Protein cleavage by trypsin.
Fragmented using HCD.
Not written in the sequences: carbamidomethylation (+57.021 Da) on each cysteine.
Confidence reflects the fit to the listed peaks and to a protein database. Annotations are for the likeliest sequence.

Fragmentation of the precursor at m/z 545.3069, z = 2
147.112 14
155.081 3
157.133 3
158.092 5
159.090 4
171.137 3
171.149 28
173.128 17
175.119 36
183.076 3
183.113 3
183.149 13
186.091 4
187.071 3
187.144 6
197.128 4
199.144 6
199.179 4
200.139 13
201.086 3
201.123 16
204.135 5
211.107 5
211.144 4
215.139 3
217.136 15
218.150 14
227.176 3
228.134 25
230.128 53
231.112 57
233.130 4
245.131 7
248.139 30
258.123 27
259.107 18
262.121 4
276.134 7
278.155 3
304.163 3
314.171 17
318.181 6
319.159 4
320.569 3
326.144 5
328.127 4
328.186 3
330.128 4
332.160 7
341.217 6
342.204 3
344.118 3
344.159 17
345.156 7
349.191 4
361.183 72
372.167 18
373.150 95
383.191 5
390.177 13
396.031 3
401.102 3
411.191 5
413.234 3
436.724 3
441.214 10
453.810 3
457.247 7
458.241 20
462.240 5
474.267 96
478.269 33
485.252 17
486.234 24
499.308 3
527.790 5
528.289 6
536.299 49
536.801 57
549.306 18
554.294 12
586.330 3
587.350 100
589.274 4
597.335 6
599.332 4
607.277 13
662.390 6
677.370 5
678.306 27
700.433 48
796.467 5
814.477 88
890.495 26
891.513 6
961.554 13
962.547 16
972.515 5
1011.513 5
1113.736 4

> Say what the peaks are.
175.119: y1
304.163: y2
361.183: y3
474.267: y4
587.350: y5
700.433: y6
814.477: y7
961.554: y8
276.134: b2
390.177: b3
158.092: y1-NH3
344.159: y3-NH3
342.204: y6-NH3++
796.467: y7-H2O
258.123: b2-H2O
259.107: b2-NH3
372.167: b3-H2O
373.150: b3-NH3
485.252: b4-H2O
486.234: b4-NH3
248.139: a2
536.299: precursor-H2O++
187.071: int(GE)
199.179: int(LL-CO)
200.139: int(NL-CO)
227.176: int(LL)
228.134: int(NL)
262.121: int(FN)
341.217: int(NLL)
536.801: precursor-H2O++ isotope

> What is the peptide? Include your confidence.
- QFNLLIGER 0.99
Probable co-eluting peptide: VVDLLAPYAK, 2+, precursor 544.82. Ions: y1 147.112, b2 199.144, y2 218.150, b3 314.171, y4 478.269, y5 549.306, y6 662.390, y8 890.495